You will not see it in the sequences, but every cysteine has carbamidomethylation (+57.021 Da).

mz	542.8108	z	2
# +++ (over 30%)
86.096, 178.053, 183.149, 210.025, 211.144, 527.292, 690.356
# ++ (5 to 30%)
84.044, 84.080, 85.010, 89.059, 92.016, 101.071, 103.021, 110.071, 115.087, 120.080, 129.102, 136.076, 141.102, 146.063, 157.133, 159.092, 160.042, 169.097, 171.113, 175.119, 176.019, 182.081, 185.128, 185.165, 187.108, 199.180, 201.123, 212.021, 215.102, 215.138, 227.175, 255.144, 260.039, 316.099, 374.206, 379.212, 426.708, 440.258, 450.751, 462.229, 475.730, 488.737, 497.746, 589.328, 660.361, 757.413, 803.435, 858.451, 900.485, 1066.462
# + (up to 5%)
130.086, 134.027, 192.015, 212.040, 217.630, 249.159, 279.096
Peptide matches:
#1 AIPIYSPAPR - 99%
Elemental formula: C51H81N13O13 | Share of listed intensity explained: 34% | Cleavages seen: 6 of 9 | Protein's organism: Mus musculus | Order not shown by the fragments: A1-I2, P7-P9
What each peak is: 690.356 is y6; 86.096 is imm L/I; 527.292 is y5; 157.133 is a2; 440.258 is y4; 803.435 is y7; 136.076 is imm Y; 175.119 is y1; 900.485 is y8; 374.206 is internal PIY; 450.751 is y8++; 255.144 is y2-NH3; 185.128 is b2

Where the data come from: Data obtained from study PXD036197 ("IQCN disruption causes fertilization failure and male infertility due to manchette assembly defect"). The sample originates from Mus musculus. Sample conditions: strain: C57BL/6J; material: testis; time: 8 weeks of age; extract: calmodulin immunoprecipitation eluate. The protein sample was treated with trypsin for digestion. The mass spectrometer used for acquisition was Q Exactive HF. Fragment m/z values are singly charged equivalents where a charge could be assigned, and as recorded otherwise.